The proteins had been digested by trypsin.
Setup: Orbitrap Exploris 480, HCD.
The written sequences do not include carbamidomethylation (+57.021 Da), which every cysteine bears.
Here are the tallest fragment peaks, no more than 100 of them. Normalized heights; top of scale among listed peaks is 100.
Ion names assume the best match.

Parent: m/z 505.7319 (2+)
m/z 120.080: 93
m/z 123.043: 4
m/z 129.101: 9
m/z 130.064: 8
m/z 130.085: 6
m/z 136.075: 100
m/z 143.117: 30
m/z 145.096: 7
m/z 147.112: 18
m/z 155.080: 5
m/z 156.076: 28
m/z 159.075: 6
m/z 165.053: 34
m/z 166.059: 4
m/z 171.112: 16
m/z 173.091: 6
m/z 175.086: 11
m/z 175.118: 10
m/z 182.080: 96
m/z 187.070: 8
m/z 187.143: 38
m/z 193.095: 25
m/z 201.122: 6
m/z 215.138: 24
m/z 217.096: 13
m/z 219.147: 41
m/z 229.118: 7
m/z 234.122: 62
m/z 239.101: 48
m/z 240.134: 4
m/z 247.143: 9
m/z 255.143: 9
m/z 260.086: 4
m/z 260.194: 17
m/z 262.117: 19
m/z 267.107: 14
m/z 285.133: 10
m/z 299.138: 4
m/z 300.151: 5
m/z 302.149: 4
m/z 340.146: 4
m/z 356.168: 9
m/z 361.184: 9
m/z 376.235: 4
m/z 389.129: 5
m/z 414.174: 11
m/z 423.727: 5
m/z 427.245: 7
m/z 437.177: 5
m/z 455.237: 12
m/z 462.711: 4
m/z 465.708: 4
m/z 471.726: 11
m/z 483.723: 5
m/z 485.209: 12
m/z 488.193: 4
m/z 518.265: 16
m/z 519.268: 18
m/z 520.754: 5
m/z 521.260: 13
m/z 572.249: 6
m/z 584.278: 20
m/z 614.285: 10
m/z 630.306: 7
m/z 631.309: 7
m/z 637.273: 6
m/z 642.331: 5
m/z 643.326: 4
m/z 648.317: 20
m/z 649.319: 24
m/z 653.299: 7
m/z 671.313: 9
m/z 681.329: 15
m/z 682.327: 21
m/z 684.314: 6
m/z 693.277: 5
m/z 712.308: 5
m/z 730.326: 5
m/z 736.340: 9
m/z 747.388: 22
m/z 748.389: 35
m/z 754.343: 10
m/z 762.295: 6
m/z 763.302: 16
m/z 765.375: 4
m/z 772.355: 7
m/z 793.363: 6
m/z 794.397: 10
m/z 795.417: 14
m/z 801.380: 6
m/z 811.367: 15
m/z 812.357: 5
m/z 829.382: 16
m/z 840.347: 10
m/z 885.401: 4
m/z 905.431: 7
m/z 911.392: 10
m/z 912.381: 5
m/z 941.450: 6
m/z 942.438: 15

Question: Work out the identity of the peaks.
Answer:
imm F 120.080
imm Y 136.075
a2+ 143.117
b2+ 171.112
y1+ 182.080
y2+ 239.101
y3+ 340.146
internal AFH 356.168
internal FHE 414.174
a4+ 427.245
b4+ 455.237
internal AFHE 485.209
b5+ 584.278
b6-H2O+ 653.299
b6+ 671.313
y6+ 693.277
b7-H2O+ 754.343
b7+ 772.355
a8+ 801.380
b8-H2O+ 811.367
b8+ 829.382
y7+ 840.347
y8+ 911.392

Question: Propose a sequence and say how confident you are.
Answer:
- VAFHESTGY, 99%

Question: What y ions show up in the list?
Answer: y1, y2, y3, y6, y7 and y8.